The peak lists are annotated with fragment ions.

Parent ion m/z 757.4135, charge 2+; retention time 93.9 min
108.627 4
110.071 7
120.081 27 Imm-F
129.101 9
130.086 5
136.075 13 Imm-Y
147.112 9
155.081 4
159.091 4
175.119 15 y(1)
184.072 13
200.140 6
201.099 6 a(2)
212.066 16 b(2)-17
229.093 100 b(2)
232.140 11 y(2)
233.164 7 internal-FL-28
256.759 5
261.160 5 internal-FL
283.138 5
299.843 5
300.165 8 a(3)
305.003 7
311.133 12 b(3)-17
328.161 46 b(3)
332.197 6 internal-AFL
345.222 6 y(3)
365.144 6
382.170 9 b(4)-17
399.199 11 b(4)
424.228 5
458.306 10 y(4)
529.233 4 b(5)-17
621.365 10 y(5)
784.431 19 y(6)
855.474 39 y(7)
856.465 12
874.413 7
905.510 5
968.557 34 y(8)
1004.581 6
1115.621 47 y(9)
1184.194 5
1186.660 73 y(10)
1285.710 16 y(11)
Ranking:
* NNVAFLAYYLLGR: 99%
Modifications: none; Precursor mass error: +2.3 ppm; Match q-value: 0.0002; Order taken from the database: none

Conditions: Cleavage enzyme: trypsin. Instrument: Q Exactive HF-X, HCD.